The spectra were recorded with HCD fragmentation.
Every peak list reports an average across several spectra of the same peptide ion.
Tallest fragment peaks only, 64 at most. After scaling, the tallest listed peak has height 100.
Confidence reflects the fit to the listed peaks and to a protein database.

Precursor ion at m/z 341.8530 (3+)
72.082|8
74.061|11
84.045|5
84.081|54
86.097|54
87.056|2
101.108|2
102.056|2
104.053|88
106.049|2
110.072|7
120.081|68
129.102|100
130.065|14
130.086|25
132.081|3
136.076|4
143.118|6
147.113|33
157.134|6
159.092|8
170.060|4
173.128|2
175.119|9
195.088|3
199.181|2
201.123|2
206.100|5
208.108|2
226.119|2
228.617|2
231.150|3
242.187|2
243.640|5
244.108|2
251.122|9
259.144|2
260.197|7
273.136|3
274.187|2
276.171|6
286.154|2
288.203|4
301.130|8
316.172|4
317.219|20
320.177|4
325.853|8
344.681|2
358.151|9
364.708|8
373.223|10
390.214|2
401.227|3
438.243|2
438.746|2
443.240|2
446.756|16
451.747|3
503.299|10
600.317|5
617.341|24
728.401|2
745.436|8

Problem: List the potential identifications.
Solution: MFKNWGLK
Posterior probability: 99%

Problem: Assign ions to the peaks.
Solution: y1++ = 74.061 | imm. K-NH3 = 84.081 | imm. L/I = 86.097 | imm. N = 87.056 | imm. K = 101.108 | imm. M = 104.053 | imm. F = 120.081 | y1-H2O = 129.102 | y1-NH3 = 130.086 | y1 = 147.113 | imm. W = 159.092 | y2-H2O = 242.187 | y4-NH3++ = 243.640 | internal WG = 244.108 | a2 = 251.122 | y2 = 260.197 | internal NW-CO = 273.136 | internal FK = 276.171 | internal NW = 301.130 | y3 = 317.219 | internal NWG = 358.151 | y6-NH3++ = 364.708 | y6++ = 373.223 | internal FKN = 390.214 | y7-NH3++ = 438.243 | y7-NH3++ isotope = 438.746 | y7++ = 446.756 | y4 = 503.299 | y5-NH3 = 600.317 | y5 = 617.341 | y6 = 745.436

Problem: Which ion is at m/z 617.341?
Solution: The peak at m/z 617.341 comes from y5, that is, the last 5 residues (NWGLK), charge 1+.